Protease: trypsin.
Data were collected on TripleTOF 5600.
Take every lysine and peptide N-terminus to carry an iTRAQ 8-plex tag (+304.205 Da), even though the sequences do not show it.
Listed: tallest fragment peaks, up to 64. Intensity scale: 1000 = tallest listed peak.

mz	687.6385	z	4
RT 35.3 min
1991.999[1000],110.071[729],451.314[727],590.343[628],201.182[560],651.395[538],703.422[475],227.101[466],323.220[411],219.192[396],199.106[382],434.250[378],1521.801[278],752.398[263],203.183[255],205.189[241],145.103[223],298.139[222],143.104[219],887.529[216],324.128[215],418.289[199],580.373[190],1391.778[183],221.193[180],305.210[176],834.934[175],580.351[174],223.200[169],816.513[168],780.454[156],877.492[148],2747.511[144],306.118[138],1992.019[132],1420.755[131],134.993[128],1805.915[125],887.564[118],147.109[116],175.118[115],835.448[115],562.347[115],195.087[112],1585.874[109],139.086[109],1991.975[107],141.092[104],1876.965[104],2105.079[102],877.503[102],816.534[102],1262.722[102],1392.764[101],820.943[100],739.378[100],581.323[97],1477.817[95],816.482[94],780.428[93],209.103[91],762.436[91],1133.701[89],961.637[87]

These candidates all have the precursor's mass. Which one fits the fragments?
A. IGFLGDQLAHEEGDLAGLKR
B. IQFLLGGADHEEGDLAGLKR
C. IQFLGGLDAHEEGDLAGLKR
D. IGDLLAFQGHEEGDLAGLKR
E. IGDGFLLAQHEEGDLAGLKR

The answer is D.

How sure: 99%
Peak identities:
imm H: 110.071
b3: 590.343
b4: 703.422
internal GHE: 324.128
b1: 418.289
y10: 1391.778
intact tag: 305.210
b5: 816.513
prec: 2747.511
internal GHE-H2O: 306.118
b6: 887.564
y1: 175.118
a3: 562.347
y12: 1585.874
y9: 1262.722
y8: 1133.701
y6: 961.637